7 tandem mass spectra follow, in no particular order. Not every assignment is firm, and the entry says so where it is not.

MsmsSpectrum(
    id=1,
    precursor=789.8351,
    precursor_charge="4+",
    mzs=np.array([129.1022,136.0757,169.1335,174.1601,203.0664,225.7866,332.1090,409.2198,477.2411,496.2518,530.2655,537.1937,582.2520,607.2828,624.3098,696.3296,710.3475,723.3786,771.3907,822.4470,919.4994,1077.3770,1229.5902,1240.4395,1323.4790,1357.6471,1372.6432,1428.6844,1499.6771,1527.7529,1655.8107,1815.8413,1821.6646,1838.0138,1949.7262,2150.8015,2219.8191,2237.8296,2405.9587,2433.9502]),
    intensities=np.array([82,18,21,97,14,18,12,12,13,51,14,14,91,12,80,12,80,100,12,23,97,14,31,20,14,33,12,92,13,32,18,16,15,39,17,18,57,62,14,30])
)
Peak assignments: nothing assigned
Peptide: no confident match

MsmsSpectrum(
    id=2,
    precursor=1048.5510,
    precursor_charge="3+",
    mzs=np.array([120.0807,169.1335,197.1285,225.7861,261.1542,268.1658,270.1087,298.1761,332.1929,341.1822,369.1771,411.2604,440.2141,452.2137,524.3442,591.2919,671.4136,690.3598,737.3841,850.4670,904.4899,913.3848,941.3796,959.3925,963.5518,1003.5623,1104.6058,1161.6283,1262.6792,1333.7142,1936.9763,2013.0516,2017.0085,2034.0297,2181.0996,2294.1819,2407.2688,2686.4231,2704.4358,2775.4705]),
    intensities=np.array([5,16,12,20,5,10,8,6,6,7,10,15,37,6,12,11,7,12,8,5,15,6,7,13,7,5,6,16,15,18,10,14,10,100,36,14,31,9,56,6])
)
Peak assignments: y2 = 261.1542, y3 = 332.1929, y5 = 591.2919, y6 = 690.3598, y8 = 904.4899, y9 = 1003.5623, y10 = 1104.6058, y11 = 1161.6283, y12 = 1262.6792, y13 = 1333.7142, y19 = 1936.9763, y20 = 2034.0297, y21 = 2181.0996, y22 = 2294.1819, y23 = 2407.2688, y26 = 2704.4358, y27 = 2775.4705, b3 = 270.1087, b4 = 369.1771, b5 = 440.2141, b8 = 737.3841, b9 = 850.4670, b10 = 963.5518, y20-NH3 = 2017.0085, y26-H2O = 2686.4231, a4 = 341.1822, internal PV-CO = 169.1335, internal PV = 197.1285, internal PVA = 268.1658, internal PTV = 298.1761, internal PTVL = 411.2604, internal PTVLI = 524.3442, internal PTVLIF = 671.4136, Imm-F = 120.0807
Peptide: GDPVAPTVLIFPPAADQVATGTVTIVC[Carbamidomethyl]VANK and a sodium ion in place of a proton (+21.982 Da), position not fixed by the fragments (strong, 90%)

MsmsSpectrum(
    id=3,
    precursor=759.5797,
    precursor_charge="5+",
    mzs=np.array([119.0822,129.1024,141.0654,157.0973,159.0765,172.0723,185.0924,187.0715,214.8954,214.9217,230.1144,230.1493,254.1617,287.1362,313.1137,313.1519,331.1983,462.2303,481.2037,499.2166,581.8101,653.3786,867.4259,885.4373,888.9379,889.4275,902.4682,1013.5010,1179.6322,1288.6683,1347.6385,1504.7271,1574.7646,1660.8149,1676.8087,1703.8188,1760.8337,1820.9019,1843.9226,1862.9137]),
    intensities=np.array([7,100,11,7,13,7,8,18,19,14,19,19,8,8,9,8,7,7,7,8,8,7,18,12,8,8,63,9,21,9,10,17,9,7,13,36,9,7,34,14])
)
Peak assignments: y5 = 653.3786, y10 = 1179.6322, b2 = 254.1617, b11 = 1288.6683, b15 = 1574.7646, b16 = 1703.8188, y10-NH3++ = 581.8101, y15-NH3 = 1660.8149, y17-H2O = 1843.9226, internal PSQ = 313.1519
Peptide: RPRPPQQPTTEGGDGETKPSQGPTDGSRPEPQRPR (weak, 60%)

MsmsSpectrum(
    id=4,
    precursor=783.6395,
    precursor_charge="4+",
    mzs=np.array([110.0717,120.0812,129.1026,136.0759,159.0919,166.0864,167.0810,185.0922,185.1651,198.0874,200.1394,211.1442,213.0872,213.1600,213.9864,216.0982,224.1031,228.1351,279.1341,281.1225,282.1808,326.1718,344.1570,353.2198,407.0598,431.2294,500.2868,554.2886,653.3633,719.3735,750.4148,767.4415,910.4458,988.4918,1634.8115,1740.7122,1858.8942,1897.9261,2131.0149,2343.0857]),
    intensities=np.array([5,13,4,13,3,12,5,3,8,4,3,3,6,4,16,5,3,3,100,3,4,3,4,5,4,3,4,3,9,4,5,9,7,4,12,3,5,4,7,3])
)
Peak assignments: y1 = 166.0864, b6 = 653.3633, b7 = 750.4148, b8 = 910.4458, b14 = 1634.8115, b19 = 2131.0149, b21 = 2343.0857, y4-H2O = 431.2294, internal LGG = 228.1351, internal PDL = 326.1718, internal TQN = 344.1570, Imm-F = 120.0812
Peptide: VPITQNPC[Carbamidomethyl]PPLKEC[Carbamidomethyl]PPC[Carbamidomethyl]AAPDLLGGPSVF (strong, 90%)
Share of listed intensity explained: 26%; Termini: one end was not made by the enzyme

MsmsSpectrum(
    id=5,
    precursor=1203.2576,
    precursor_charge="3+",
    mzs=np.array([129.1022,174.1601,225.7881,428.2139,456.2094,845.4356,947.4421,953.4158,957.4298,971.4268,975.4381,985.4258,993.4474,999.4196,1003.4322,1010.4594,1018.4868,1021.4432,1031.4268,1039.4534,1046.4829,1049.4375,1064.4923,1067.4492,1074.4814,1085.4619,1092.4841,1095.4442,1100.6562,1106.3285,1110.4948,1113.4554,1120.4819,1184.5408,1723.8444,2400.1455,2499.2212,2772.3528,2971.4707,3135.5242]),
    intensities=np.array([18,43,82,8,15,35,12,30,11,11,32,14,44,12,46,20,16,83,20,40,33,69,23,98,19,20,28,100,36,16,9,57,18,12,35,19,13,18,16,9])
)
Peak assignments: y8 = 845.4356, y16 = 1723.8444, y23 = 2400.1455, y24 = 2499.2212, y27 = 2772.3528, y30 = 3135.5242, b5-NH3 = 456.2094, b10-NH3 = 993.4474
Peptide: QSSGLYSLSSVVSVTSSSQPVTC[Carbamidomethyl]NVAHPATNTKVD (weak, 60%)

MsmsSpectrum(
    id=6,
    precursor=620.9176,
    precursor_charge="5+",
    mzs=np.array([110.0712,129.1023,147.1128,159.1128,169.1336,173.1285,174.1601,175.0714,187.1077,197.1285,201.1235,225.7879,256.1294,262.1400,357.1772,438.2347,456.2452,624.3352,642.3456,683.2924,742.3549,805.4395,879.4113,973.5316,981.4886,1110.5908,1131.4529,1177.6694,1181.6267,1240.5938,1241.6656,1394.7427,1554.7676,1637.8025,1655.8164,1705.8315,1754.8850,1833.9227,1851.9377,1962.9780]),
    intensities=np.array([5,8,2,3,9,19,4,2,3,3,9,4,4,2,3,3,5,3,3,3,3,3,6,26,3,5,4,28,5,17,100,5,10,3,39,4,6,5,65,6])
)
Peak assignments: y1 = 147.1128, y2 = 262.1400, y7 = 805.4395, y9 = 973.5316, y10 = 1110.5908, y11 = 1181.6267, y13 = 1394.7427, y14 = 1554.7676, y15 = 1655.8164, y16 = 1754.8850, y17 = 1851.9377, b2 = 201.1235, y1-H2O = 129.1023, y15-H2O = 1637.8025, y17-H2O = 1833.9227, y18-NH3 = 1962.9780, y18-H2O++ = 981.4886, b4-H2O = 357.1772, b5-H2O = 456.2452, b7-H2O = 642.3456, a2 = 173.1285, internal SV-CO = 159.1128, internal PV-CO = 169.1336, internal SS = 175.0714, internal SV = 187.1077, internal PV = 197.1285, Imm-H = 110.0712
Peptide: SLSSVVSVTSSSQPVTC[Carbamidomethyl]NVAHPATNTKVDK (strong, 90%)
Share of listed intensity explained: 58%; Termini: one end was not made by the enzyme

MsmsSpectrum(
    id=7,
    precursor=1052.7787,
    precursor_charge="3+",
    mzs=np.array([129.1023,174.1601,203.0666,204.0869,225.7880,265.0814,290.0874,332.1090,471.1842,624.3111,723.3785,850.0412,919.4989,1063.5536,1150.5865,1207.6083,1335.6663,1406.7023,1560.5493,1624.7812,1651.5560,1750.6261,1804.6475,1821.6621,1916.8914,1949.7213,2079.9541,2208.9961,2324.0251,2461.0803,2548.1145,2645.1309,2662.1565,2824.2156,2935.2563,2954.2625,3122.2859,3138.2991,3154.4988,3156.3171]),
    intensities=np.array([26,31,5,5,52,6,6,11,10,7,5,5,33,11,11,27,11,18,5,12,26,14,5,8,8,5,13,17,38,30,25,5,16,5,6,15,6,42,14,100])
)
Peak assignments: nothing assigned
Peptide: none found

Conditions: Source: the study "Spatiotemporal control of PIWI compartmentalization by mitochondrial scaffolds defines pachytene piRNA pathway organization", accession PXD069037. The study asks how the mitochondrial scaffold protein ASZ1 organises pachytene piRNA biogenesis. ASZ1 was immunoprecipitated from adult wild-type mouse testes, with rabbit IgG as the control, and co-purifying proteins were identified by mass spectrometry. Protease for the digest: trypsin. Recorded on Q Exactive. Peaks come from MaxQuant's processed lists, in which most multiply charged fragments are given as 1+.